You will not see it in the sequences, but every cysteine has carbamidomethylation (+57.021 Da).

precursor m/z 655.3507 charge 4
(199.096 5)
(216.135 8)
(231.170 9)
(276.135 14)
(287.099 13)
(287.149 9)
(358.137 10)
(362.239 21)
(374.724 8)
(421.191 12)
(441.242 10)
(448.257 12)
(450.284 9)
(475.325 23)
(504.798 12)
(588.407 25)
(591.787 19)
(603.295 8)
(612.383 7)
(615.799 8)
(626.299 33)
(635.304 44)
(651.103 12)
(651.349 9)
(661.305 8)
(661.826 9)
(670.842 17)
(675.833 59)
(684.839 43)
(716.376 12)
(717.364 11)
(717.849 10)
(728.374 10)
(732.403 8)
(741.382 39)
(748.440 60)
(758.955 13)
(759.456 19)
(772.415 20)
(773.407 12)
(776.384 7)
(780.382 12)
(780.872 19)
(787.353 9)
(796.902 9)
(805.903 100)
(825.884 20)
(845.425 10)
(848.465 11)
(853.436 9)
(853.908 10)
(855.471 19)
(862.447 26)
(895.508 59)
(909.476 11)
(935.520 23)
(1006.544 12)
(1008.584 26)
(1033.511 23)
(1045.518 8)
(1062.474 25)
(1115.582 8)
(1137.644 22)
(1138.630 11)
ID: TGRILACHGTDSVLELFCILSKK (99%)
Modifications: only the fixed ones
Precursor error: +0.6 ppm
Share of listed intensity explained: 64%
Protein: WD repeat-containing protein 3 (WDR3, Q9UNX4)
Residues: 290-312
Species: Homo sapiens
Residues the ladder does not order: T1-A6, G9-D11, S21-K23
Marked peaks:
362.239  y3
475.325  y4
588.407  y5
748.440  y6
374.724  y6++
895.508  y7
448.257  y7++
1008.584  y8
504.798  y8++
1137.644  y9
855.471  y15++
612.383  b6
772.415  b7
909.476  b8
591.787  b11++
635.304  b12++
684.839  b13++
741.382  b14++
805.903  b15++
862.447  b16++
626.299  b12-H2O++
675.833  b13-H2O++
796.902  b15-H2O++
853.436  b16-H2O++
651.103  p-NH3++++
216.135  internal SK
421.191  internal LFC
651.349  p-NH3++++ M+1

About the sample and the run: Organism: Homo sapiens. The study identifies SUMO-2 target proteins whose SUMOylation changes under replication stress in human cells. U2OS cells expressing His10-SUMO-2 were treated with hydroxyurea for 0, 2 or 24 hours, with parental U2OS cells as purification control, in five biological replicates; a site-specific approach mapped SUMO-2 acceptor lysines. Experimental condition: strain: U2OS; treatment: untreated; time: 0 h; extract: His10-SUMO-2 conjugate purification (denaturing). Enzyme: trypsin. Fragmentation method: HCD.